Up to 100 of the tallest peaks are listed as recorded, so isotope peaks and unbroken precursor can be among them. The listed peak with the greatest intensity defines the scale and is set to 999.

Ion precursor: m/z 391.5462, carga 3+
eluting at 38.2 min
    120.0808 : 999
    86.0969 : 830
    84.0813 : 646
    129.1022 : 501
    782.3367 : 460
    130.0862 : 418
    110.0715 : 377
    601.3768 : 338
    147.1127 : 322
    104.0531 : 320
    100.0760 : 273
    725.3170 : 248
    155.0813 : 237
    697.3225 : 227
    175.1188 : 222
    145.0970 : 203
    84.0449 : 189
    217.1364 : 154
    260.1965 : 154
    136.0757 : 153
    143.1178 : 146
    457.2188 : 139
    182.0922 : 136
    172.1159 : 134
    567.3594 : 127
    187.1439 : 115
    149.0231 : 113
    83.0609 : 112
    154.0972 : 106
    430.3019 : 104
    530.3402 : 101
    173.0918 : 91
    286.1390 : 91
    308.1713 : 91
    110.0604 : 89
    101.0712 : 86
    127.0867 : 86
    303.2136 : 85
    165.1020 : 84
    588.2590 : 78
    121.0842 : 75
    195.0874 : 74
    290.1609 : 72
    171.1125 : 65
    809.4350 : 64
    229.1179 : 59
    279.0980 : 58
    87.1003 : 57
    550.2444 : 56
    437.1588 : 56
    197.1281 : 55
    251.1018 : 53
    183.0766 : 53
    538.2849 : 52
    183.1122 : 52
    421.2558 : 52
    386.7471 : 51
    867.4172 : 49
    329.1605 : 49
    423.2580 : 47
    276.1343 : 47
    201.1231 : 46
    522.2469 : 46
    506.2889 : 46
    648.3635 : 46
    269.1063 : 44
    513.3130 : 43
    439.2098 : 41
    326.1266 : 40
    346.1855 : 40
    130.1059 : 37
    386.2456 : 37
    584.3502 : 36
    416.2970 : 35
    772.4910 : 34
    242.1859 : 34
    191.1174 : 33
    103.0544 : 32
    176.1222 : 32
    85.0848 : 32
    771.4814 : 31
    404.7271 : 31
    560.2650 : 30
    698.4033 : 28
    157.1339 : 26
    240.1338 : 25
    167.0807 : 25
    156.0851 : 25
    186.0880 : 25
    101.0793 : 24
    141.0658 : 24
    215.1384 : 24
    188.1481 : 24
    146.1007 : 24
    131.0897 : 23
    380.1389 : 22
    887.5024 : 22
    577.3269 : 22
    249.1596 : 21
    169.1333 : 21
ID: QAFQMHGILK - very high, 99%
Mods: none
Elemental formula: C53H85N15O13S
Cleavages seen: 6 of 9
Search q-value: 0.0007
Protein: Sulfite reductase [NADPH] hemoprotein beta-component (cysI, A0A0B6AFN7)
Residues: 115-124
Organism: Priestia megaterium
Residues the ladder does not order: Q1-Q4
Explained peaks: 84.0449 [imm Q-NH3], 84.0813 [imm K-NH3], 85.0848 [imm K-NH3 isotope], 86.0969 [imm L/I], 87.1003 [imm L/I isotope], 101.0712 [a1+], 104.0531 [imm M], 110.0715 [imm H], 120.0808 [imm F], 121.0842 [imm F isotope], 129.1022 [y1-H2O+], 130.0862 [y1-NH3+], 130.1059 [y1-H2O+ isotope], 131.0897 [y1-NH3+ isotope], 143.1178 [internal-GI-CO], 147.1127 [y1+], 171.1125 [internal-GI], 182.0922 [b2-H2O+], 183.0766 [b2-NH3+], 187.1439 [y3++], 195.0874 [internal-HG], 242.1859 [y2-H2O+], 260.1965 [y2+], 269.1063 [internal-MH], 276.1343 [internal-FQ], 308.1713 [internal-HGI], 326.1266 [internal-MHG], 329.1605 [b3-H2O+], 421.2558 [internal-HGIL], 430.3019 [y4+], 439.2098 [internal-MHGI], 457.2188 [b8++], 567.3594 [y5+], 588.2590 [b5-H2O+], 698.4033 [y6+], 725.3170 [b6-H2O+], 782.3367 [b7-H2O+], 809.4350 [y7-NH3+]

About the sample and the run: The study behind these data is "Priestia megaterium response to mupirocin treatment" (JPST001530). The sample derives from Priestia megaterium NBRC 15308 = ATCC 14581. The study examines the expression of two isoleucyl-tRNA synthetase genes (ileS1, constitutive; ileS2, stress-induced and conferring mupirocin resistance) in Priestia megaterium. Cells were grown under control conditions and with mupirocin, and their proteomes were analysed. The proteins had been digested by trypsin. MS instrument: Q Exactive.